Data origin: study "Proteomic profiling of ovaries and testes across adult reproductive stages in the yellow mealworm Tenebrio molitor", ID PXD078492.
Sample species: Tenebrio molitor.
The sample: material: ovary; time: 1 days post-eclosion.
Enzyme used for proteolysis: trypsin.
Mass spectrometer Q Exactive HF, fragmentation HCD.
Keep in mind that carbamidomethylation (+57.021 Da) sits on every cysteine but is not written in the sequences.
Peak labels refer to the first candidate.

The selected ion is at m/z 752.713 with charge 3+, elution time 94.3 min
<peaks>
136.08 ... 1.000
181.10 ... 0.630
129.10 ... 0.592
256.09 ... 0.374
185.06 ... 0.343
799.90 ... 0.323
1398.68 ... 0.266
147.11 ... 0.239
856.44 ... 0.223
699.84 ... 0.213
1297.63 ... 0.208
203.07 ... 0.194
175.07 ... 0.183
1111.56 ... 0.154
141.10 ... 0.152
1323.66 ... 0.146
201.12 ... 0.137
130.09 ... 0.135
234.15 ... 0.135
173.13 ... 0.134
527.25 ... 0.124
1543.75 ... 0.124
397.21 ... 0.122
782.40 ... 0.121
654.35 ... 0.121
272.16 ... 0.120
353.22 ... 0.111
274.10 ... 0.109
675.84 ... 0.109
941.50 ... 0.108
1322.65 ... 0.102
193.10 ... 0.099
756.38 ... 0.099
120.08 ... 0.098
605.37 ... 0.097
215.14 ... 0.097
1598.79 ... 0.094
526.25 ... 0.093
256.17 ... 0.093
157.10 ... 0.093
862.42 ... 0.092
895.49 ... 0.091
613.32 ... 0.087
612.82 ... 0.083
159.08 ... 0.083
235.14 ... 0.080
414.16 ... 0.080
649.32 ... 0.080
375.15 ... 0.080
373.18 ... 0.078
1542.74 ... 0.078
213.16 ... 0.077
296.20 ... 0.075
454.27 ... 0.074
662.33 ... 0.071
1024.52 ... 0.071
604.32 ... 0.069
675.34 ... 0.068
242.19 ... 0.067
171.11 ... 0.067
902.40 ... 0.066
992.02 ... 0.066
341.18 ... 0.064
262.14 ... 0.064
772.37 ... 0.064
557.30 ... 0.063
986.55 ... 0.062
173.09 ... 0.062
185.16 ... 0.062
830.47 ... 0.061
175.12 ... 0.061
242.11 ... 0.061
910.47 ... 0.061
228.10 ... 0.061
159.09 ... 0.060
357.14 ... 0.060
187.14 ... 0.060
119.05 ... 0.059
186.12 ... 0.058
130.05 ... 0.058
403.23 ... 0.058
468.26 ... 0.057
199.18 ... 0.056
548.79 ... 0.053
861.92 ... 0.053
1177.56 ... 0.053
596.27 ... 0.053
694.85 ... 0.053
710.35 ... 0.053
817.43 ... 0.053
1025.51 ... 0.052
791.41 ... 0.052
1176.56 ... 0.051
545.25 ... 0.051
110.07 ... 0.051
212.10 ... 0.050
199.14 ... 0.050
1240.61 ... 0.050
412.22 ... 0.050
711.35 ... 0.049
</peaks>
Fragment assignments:
* 147.11 = y1 +K
* 234.15 = y2 +S
* 397.21 = y3 +Y
* 526.25 = y4 +E
* 654.35 = y5 +K
* 782.40 = y6 +Q
* 895.49 = y7 +I
* 1024.52 = y8 +E
* 1111.56 = y9 +S
* 1240.61 = y10 +E
* 1297.63 = y11 +G
* 649.32 = y11 2+
* 1398.68 = y12 +T
* 699.84 = y12 2+
* 756.38 = y13 2+ +I
* 1598.79 = y14 +S
* 799.90 = y14 2+
* 856.44 = y15 2+ +I
* 941.50 = y17 2+ +GL
* 992.02 = y18 2+ +T
* 203.07 = b2 +DS
* 274.10 = b3 +A
* 375.15 = b4 +T
* 545.25 = b6 +GL
* 129.10 = y1-H2O
* 130.09 = y1-NH3
* 185.06 = b2-H2O
* 256.09 = b3-H2O
* 357.14 = b4-H2O
* 414.16 = b5-H2O
* 527.25 = b6-H2O
* 175.07 = a2
* 159.08 = int. SA
* 171.11 = int. GL
* 173.09 = int. AT
* 173.13 = int. IS-CO
* 187.14 = int. IT-CO
* 201.12 = int. IS
* 215.14 = int. IT
* 272.16 = int. TGL
* 136.08 = imm. Y
Peptide matches:
* DSATGLISITGESEIQKEYSK, probability 0.99
Modifications: none
Chemical formula: C96H158N24O38
Calculated mass: 2255.1169 Da
Matched intensity: 59%
Cleavages seen: 18 of 20
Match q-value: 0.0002
Order taken from the database: D1-S2, G5-L6